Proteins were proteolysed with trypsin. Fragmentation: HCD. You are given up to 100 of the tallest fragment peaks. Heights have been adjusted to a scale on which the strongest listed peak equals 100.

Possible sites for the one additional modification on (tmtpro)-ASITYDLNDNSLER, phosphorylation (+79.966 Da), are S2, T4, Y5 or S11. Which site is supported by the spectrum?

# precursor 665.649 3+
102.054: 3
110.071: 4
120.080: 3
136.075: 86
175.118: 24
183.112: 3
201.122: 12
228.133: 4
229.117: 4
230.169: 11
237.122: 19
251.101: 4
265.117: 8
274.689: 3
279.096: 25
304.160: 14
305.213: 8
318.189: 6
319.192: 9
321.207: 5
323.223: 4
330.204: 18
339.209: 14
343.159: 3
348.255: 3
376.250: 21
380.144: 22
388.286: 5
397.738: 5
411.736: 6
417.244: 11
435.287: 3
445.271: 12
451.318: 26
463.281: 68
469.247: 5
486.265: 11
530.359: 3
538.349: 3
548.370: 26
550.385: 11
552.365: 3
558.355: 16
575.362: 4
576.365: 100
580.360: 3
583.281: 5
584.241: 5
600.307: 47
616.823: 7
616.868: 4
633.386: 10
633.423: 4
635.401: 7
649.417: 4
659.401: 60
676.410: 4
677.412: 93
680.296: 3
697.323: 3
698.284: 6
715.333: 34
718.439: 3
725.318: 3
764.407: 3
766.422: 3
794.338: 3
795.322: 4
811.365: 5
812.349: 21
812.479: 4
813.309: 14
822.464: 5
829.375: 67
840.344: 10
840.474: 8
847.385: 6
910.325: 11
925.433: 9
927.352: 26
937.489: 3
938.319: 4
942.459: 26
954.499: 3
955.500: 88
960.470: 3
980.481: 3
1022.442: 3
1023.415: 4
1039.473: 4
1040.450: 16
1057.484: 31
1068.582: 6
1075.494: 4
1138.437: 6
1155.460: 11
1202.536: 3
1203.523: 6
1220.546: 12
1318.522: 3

S11 carries the modification: (tmtpro)-ASITYDLNDNS(ph)LER. S11 accounts for y6 at 813.309, y7 at 927.352 and b6 at 955.500, which Y5 cannot do. What is seen for b4 at 677.412, y7 at 927.352 and b6 at 955.500 fits S11 and does not fit T4. S11 accounts for b3 at 576.365, b4 at 677.412 and b6 at 955.500, which S2 cannot do.

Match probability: 0.99
What each peak is: y1 = 175.118, y2 = 304.160, y3 = 417.244, y4 = 584.241, y5 = 698.284, y6 = 813.309, y7 = 927.352, y9 = 1155.460, y10 = 1318.522, b1 = 376.250, b2 = 463.281, b3 = 576.365, b4 = 677.412, b5 = 840.474, b6 = 955.500, b7 = 1068.582, y4-H3PO4 = 486.265, y5-H3PO4 = 600.307, y6-H3PO4 = 715.333, y7-H3PO4 = 829.375, y7-NH3 = 910.325, y8-H3PO4 = 942.459, y8-NH3 = 1023.415, y9-H3PO4 = 1057.484, y9-NH3 = 1138.437, y10-H3PO4 = 1220.546, b2-H2O = 445.271, b3-H2O = 558.355, b4-H2O = 659.401, b5-H2O = 822.464, b6-H2O = 937.489, a1 = 348.255, a2 = 435.287, a3 = 548.370, a4 = 649.417, a5 = 812.479, int(SI-H2O) = 183.112, int(SI) = 201.122, int(LN) = 228.133, int(DL) = 229.117, int(TY-CO) = 237.122, int(YD-CO) = 251.101, int(TY) = 265.117, int(YD) = 279.096, int(DLN) = 343.159, int(TYD) = 380.144, Imm-E = 102.054, Imm-Y = 136.075, whole tag = 305.213